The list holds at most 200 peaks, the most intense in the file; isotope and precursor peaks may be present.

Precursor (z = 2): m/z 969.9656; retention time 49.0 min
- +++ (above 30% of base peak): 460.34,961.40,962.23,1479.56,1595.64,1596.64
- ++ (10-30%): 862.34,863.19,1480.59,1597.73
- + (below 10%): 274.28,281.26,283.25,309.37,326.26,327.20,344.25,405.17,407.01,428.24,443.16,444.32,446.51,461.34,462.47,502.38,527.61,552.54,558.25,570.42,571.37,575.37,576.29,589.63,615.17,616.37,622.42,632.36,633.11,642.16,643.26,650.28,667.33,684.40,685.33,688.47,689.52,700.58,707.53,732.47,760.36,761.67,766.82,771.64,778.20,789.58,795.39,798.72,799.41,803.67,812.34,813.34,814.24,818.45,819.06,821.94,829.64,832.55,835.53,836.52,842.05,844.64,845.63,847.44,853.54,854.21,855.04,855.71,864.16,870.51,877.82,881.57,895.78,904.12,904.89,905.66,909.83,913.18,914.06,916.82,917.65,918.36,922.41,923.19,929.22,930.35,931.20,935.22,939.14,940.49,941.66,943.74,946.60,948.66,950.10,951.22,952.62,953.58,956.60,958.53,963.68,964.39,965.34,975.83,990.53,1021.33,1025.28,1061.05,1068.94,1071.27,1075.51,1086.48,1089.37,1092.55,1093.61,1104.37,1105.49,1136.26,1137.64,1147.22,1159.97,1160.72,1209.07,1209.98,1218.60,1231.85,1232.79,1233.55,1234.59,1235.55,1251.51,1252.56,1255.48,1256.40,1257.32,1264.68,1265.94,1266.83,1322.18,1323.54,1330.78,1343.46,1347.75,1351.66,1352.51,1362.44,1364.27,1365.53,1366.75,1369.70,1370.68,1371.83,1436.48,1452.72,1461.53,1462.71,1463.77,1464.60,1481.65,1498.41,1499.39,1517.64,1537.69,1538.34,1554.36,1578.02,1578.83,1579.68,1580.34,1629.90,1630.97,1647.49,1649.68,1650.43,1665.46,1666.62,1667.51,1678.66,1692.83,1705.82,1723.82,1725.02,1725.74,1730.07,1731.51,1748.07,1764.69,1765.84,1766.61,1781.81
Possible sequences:
1. NTKPENYQEFLDGEVR (high, 99%)
Modifications: none | Error: +2.4 ppm | Share of listed intensity explained: 59% | Bonds covered: 13 of 15 | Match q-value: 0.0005 | Source protein: Pyruvate:ferredoxin oxidoreductase (SAMN02745229_01393, A0A1M5XY24) | Protein's organism: Butyrivibrio fibrisolvens | Measured neutral mass: 1937.917 Da
Fragment assignments: 274.28 (y(2)+) | 326.26 (b(3)-H2O+) | 344.25 (b(3)+) | 460.34 (y(4)+) | 461.34 (y(4)+ M+1) | 575.37 (y(5)+) | 576.29 (y(5)+ M+1) | 688.47 (y(6)+) | 689.52 (y(6)+ M+1) | 798.72 (y(13)++) | 835.53 (y(7)+) | 836.52 (y(7)+ M+1) | 847.44 (b(7)+) | 862.34 (y(14)++) | 913.18 (y(15)++) | 961.40 (precursor-H2O++) | 964.39 (y(8)+) | 965.34 (y(8)+ M+1) | 1092.55 (y(9)+) | 1093.61 (y(9)+ M+1) | 1251.51 (b(10)+) | 1252.56 (b(10)+ M+1) | 1255.48 (y(10)+) | 1256.40 (y(10)+ M+1) | 1369.70 (y(11)+) | 1370.68 (y(11)+ M+1) | 1462.71 (b(12)-NH3+) | 1463.77 (b(12)-NH3+ M+1) | 1479.56 (b(12)+) | 1480.59 (b(12)+ M+1) | 1595.64 (y(13)+) | 1596.64 (y(13)+ M+1) | 1764.69 (b(15)+) | 1765.84 (b(15)+ M+1)

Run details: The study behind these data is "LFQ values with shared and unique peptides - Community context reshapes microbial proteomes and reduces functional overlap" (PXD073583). Proteins were digested with trypsin. Fragmentation type: CID. Fragments were measured at unit resolution, so match them within 0.5 m/z.